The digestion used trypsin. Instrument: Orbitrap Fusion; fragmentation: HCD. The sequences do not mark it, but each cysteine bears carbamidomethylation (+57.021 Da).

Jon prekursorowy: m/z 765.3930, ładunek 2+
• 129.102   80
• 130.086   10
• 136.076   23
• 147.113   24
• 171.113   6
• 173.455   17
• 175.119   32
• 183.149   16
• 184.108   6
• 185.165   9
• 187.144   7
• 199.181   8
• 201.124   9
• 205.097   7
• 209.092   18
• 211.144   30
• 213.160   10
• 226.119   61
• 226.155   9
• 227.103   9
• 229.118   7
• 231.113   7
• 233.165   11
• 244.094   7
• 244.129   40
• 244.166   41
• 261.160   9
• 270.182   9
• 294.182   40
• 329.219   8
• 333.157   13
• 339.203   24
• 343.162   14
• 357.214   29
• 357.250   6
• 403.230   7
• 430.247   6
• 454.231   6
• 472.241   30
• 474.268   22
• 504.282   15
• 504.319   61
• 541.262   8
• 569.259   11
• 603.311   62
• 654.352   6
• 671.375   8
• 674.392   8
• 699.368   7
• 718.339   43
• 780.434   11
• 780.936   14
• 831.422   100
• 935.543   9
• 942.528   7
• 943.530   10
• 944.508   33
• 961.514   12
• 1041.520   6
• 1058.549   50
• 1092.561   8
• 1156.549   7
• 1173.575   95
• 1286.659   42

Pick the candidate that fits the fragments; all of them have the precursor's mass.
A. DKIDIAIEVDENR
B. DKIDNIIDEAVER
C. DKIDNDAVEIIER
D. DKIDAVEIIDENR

DKIDNIIDEAVER, candidate B. Looking at matched b and y ions, we get 7 for A, 14 for B, 8 for C and 7 for D.

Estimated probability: 0.99
Labelled peaks:
| m/z | ion |
|---|---|
| 175.119 | y1 |
| 403.230 | y3 |
| 474.268 | y4 |
| 603.311 | y5 |
| 718.339 | y6 |
| 831.422 | y7 |
| 944.508 | y8 |
| 1058.549 | y9 |
| 1173.575 | y10 |
| 1286.659 | y11 |
| 244.129 | b2 |
| 357.214 | b3 |
| 472.241 | b4 |
| 699.368 | b6 |
| 1041.520 | y9-17 |
| 1156.549 | y10-17 |
| 226.119 | b2-18 |
| 227.103 | b2-17 |
| 339.203 | b3-18 |
| 454.231 | b4-18 |
| 569.259 | b5-17 |
| 329.219 | a3 |
| 671.375 | a6 |
| 171.113 | internal-AV |
| 201.124 | internal-ID-28 |
| 229.118 | internal-ID |
| 343.162 | internal-IDN |